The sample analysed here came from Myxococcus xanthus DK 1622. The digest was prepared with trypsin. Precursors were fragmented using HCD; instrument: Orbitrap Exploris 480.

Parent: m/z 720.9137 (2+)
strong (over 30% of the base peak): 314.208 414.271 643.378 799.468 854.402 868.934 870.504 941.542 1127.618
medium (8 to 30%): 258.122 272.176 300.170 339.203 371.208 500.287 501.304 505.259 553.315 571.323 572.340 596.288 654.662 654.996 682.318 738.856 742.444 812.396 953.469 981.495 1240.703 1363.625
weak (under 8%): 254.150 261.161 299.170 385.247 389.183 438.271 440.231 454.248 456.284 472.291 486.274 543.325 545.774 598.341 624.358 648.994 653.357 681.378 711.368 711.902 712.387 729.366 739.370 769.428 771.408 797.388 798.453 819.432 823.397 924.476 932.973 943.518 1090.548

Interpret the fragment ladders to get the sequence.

Precursor m/z 720.9137 at 2+ works out to 1439.813 Da neutral mass.

Here is the y series, read from the C-terminus and starting from water plus a proton (19.018):
y? 414.271: +395.253 = an unassigned stretch
y? 501.304: +87.033 = S
y? 572.340: +71.036 = A
y? 643.378: +71.038 = A
y? 742.444: +99.066 = V
y? 799.468: +57.024 = G
y? 870.504: +71.036 = A
y? 941.542: +71.038 = A
y? 1127.618: +186.076 = W
y? 1240.703: +113.085 = L/I
Difference between MH+ and the last y ion: 200.12 = perhaps L/I + S, or T + V (order unknown)

b ions in order from the N-terminus, measured from a proton (1.007):
b? 314.208: +313.201 = an unassigned stretch
b? 500.287: +186.079 = W
b? 571.323: +71.036 = A
b? 798.453: +227.130 = perhaps A + R, or L/I + N, or Q + V (order unknown)

Result: [200.12]LWAAGVAAS[395.253], incomplete where a mass is shown. Mass does not tell L from I, so L stands for either.

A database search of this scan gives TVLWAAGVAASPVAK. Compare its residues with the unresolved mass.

200.12: TV, 200.116 by calculation
395.253: PVAK, 395.253 by calculation
The peptide's calculated mass is 1439.814 Da.

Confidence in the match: confident
Fragment ions:
* 941.54 = y11+
* 799.47 = y9+
* 870.50 = y10+
* 1127.62 = y12+
* 643.38 = y7+
* 414.27 = y4+
* 314.21 = b3+
* 572.34 = y6+
* 501.30 = y5+
* 1240.70 = y13+
* 300.17 = internal-LW
* 742.44 = y8+
* 272.18 = internal-LW-CO
* 500.29 = b4+
* 371.21 = internal-LWA
* 571.32 = b5+
* 553.32 = b5-H2O+
* 258.12 = internal-WA
* 299.17 = internal-AAGV
* 711.90 = precursor-H2O++
* 472.29 = a4+
* 681.38 = b7-H2O+
* 798.45 = b8+